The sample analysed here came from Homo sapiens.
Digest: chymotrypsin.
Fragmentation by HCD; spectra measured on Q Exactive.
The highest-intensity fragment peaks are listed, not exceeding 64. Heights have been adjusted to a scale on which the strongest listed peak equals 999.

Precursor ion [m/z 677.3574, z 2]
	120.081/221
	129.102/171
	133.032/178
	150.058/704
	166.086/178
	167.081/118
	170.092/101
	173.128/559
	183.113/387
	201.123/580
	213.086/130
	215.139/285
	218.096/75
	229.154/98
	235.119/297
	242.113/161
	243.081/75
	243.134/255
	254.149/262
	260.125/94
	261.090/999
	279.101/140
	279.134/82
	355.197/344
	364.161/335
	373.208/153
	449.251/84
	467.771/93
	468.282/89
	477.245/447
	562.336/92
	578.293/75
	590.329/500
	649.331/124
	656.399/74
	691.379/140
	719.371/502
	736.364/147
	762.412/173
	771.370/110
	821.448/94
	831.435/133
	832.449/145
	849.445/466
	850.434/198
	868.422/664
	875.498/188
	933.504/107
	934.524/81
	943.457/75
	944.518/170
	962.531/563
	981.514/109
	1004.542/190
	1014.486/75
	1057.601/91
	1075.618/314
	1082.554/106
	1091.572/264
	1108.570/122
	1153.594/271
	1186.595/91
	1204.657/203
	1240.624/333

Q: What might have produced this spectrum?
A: ISATLPHEILEM, probability 99%

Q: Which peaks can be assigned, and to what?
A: 150.058 [y1], 173.128 [a2], 183.113 [b2-18], 201.123 [b2], 215.139 [internal TL], 235.119 [internal PH], 242.113 [internal SAT-18], 243.134 [internal EI], 254.149 [b3-18], 260.125 [internal SAT], 261.090 [y2-18], 279.101 [y2], 355.197 [b4-18], 364.161 [internal PHE], 373.208 [b4], 449.251 [internal TLPH], 468.282 [b5-18], 477.245 [internal LPHE], 590.329 [internal PHEIL], 719.371 [internal PHEILE], 771.370 [y6], 821.448 [a8], 831.435 [b8-18], 849.445 [b8], 868.422 [y7], 944.518 [b9-18], 962.531 [b9], 981.514 [y8], 1057.601 [b10-18], 1075.618 [b10], 1082.554 [y9], 1153.594 [y10], 1204.657 [b11], 1240.624 [y11]

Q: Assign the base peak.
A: It is y2-18 at m/z 261.090: the last 2 residues (EM), charge 1+ after loss of water.

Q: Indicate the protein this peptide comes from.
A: Eukaryotic initiation factor 4A-III (EIF4A3, P38919), residues 217 to 228.

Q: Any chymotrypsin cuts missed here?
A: The sequence shows 1: after L10.